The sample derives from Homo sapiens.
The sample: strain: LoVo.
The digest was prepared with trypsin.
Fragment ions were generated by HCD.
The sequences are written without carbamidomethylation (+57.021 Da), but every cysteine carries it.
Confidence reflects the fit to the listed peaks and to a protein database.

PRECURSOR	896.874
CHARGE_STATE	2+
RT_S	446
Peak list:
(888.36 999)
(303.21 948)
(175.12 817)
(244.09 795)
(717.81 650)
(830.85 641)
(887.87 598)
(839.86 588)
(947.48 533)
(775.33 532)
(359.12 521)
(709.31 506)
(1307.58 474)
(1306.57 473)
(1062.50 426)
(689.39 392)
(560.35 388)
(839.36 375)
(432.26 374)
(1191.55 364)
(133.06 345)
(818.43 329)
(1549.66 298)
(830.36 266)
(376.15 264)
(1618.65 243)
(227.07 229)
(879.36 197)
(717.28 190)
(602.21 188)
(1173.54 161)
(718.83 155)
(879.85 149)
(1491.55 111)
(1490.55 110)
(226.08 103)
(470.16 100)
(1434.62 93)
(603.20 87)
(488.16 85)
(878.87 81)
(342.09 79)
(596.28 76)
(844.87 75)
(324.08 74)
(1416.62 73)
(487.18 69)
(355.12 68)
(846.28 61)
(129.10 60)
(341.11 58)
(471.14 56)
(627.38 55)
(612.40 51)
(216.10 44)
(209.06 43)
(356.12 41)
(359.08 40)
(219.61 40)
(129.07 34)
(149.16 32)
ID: DQDQDEDEEEKEKR
Estimated probability: 90%
Other possibilities: n/a
Mods: none; Intensity explained: 83%; Observed mass: 1791.733 Da; Order not shown by the fragments: none
Fragment matches: 888.36 [precursor-NH3^2]; 303.21 [y2]; 175.12 [y1]; 244.09 [b2]; 717.81 [y11^2]; 830.85 [y13-NH3^2]; 887.87 [precursor-H2O^2]; 947.48 [y7]; 775.33 [y12^2]; 359.12 [b3]; 709.31 [y11-NH3^2]; 1307.58 [y10 13C]; 1306.57 [y10]; 1062.50 [y8]; 689.39 [y5]; 560.35 [y4]; 839.36 [y13^2]; 432.26 [y3]; 1191.55 [y9]; 818.43 [y6]; 1549.66 [y12]; 830.36 [y13-H2O^2]; 1618.65 [b13]; 227.07 [b2-NH3]; 602.21 [b5]; 1173.54 [y9-H2O]; 1491.55 [b12 13C]; 1490.55 [b12]; 226.08 [b2-H2O]; 470.16 [b4-NH3]; 1434.62 [y11]; 488.16 [internal DQDE]; 342.09 [b3-NH3]; 596.28 [y9^2]; 1416.62 [y11-H2O]; 487.18 [b4]; 846.28 [b7]; 341.11 [b3-H2O]; 216.10 [a2]